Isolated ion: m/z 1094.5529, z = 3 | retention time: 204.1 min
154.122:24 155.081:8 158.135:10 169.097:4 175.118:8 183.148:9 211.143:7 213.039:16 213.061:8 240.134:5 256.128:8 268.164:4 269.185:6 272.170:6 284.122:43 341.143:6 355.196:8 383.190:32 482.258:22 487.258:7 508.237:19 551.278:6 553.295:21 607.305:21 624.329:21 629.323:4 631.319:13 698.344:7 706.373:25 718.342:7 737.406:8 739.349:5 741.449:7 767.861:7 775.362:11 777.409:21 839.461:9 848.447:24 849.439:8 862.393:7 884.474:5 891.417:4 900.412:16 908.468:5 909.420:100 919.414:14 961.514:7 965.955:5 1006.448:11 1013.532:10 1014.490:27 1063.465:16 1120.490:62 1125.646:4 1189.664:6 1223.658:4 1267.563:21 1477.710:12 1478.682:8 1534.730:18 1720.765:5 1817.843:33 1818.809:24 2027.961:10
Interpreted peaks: y1 175.118, y5 487.258, y7 631.319, y8 718.342, y9 775.362, y10 862.393, y11 919.414, y12 1006.448, y13 1063.465, y14 1120.490, y15 1267.563, y17 1477.710, y17²⁺ 739.349, y18 1534.730, y18²⁺ 767.861, y20 1720.765, y21 1817.843, y21²⁺ 909.420, y22²⁺ 965.955, y23 2027.961, y23²⁺ 1014.490, b6 624.329, b11 1125.646, y21-H2O²⁺ 900.412, b5-NH3 508.237, b6-NH3 607.305, b7-NH3 706.373, b8-NH3 777.409, b9-NH3 848.447, b10-NH3 961.514, internal-PG 155.081, internal-PA 169.097, internal-IP-CO 183.148, internal-IP 211.143, internal-PAS 256.128, internal-IPG 268.164, internal-PGE 284.122, internal-PGEG 341.143, internal-PGEV 383.190, internal-PGEVV 482.258, internal-PLPGEG 551.278, internal-PGEVVA 553.295
Best candidate: QIPGEVVAALFEPLPGEGPLFGGSGSGSGSGPASR, probability 0.99
Molecular formula: C145H225N39O48 | Calculated mass: 3280.6364 Da | Precursor mass error: +0.1 ppm | Share of listed intensity explained: 79% | Bond coverage: 19 of 34 | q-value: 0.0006 | From protein: 3-hydroxyisobutyryl-CoA hydrolase (CHLRE_06g278215v5, A8J8Y6) | Taxon: Chlamydomonas reinhardtii

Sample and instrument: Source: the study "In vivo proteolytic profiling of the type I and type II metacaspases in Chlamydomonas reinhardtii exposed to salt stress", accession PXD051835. This sample is of Chlamydomonas reinhardtii origin. Conditions of this sample: material: cells; extract: N-terminal peptides enriched by strong cation exchange; mix: wild type (light label) and metacaspase mutant (heavy label). The proteins underwent trypsin digestion. The peptide ions were fragmented by HCD; the mass spectrometer was Q Exactive HF.